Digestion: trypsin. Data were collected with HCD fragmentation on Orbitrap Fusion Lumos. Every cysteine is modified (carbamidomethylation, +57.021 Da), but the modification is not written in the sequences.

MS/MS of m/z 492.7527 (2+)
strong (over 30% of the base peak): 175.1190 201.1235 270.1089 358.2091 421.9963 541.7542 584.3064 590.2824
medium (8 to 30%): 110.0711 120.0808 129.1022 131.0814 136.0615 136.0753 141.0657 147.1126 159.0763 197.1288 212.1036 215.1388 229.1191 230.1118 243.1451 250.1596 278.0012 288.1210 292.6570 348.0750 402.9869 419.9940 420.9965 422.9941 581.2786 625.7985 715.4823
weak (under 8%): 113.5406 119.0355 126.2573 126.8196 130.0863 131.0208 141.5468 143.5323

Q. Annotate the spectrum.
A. {"147.1126": "y(1)", "358.2091": "y(3)", "584.3064": "y(5)", "292.6570": "y(5)^2", "159.0763": "b(2)", "288.1210": "b(3)", "129.1022": "y(1)-H2O", "130.0863": "y(1)-NH3", "243.1451": "y(2)-H2O", "141.0657": "b(2)-H2O", "270.1089": "b(3)-H2O", "131.0814": "a(2)", "212.1036": "internal PN"}

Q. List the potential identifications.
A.
- ASEIPEPNK: 0.95